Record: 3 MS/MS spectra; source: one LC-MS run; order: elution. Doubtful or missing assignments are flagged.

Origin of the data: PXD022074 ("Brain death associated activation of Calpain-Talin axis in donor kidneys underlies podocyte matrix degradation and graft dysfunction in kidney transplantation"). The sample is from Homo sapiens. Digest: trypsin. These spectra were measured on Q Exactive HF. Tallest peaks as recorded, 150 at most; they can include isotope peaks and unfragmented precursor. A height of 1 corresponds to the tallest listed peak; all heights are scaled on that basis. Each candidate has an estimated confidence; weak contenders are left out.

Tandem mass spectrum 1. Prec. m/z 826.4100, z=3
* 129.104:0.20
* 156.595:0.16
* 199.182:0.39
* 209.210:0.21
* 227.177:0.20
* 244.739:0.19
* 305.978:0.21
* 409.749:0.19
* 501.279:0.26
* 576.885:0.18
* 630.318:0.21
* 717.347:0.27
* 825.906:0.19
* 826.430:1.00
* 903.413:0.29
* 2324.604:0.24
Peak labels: none made
Hits: no peptide assigned

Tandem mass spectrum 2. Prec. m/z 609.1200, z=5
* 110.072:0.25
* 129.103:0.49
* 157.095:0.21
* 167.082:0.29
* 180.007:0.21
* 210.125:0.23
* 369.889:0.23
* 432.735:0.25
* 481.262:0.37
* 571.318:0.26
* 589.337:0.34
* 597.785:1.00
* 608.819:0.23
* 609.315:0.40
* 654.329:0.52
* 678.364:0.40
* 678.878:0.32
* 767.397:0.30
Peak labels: y7 at 767.397, y8^2 +P at 432.735, y9^2 +P at 481.262, y13^2 at 678.364, b10^2 at 597.785, b11^2 +L at 654.329, y1-H2O at 129.103, int. PPPPLS at 589.337, imm. H at 110.072
Hits:
- VKEVHDELEDLPSPPPPLSPPPTTSPHK selected as M+1	tentative

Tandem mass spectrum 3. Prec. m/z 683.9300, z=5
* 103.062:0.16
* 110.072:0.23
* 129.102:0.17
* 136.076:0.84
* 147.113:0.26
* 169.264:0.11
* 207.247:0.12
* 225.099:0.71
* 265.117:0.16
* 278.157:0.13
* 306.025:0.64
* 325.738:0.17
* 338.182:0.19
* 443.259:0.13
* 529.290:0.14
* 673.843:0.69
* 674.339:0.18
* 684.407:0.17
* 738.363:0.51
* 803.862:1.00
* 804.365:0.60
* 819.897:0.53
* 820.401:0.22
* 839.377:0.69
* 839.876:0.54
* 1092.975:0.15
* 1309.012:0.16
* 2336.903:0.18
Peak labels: y1 +K at 147.113, y2 +M at 278.157, y9^2 at 529.290, y12^2 +SMA at 673.843, y13^2 +E at 738.363, y14^2 +Y at 819.897, b2 +SH at 225.099, b3 +I at 338.182, b14^2 at 803.862, b15^2 +A at 839.377, y1-H2O at 129.102, imm. H at 110.072, imm. Y at 136.076, y12^2+i at 674.339, b14^2+i at 804.365, y14^2+i at 820.401, b15^2+i at 839.876
Hits:
- SHIKEELMHGEEADAVYESMAHLSTDLLMK selected as M+1	good